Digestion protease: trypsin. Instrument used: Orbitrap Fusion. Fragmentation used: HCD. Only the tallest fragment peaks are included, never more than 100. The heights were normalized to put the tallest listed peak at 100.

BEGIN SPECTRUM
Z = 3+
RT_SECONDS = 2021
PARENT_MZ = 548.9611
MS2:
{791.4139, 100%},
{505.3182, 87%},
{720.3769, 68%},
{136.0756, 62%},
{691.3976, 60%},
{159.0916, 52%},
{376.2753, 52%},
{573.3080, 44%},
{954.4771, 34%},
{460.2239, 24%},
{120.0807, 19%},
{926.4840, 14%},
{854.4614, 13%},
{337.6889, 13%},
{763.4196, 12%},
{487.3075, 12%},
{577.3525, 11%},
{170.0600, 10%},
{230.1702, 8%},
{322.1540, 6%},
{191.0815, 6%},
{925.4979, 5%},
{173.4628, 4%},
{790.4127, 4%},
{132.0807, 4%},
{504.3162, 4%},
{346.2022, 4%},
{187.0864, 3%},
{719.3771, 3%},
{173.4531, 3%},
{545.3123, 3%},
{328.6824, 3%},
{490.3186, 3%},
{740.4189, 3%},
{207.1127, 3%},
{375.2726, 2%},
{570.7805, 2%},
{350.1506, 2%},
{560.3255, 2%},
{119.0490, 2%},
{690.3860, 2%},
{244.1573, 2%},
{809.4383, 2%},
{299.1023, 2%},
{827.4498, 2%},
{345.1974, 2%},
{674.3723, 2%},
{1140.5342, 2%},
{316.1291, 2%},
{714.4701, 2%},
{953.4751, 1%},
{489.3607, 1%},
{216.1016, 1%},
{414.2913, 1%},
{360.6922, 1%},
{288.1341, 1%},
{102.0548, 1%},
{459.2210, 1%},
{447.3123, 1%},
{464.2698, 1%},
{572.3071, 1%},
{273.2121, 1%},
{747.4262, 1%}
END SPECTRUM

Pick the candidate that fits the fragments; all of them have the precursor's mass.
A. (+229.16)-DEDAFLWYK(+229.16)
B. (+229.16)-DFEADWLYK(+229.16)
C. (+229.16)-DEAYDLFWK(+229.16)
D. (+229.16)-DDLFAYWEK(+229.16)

Best fit: D

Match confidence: 0.99
Ions assigned: 102.0548 is imm(E); 120.0807 is imm(F); 136.0756 is imm(Y); 159.0916 is imm(W); 230.1702 is cleaved tag; 244.1573 is y2-H2O^2; 288.1341 is internal WE-CO; 316.1291 is internal WE; 322.1540 is internal YW-CO; 337.6889 is y3-NH3^2; 345.1974 is b1; 346.2022 is y3^2; 350.1506 is internal YW; 376.2753 is y1; 460.2239 is b2; 487.3075 is y2-H2O; 505.3182 is y2; 545.3123 is a3; 573.3080 is b3; 674.3723 is y3-NH3; 691.3976 is y3; 720.3769 is b4; 763.4196 is a5; 791.4139 is b5; 854.4614 is y4; 925.4979 is y5; 926.4840 is a6; 954.4771 is b6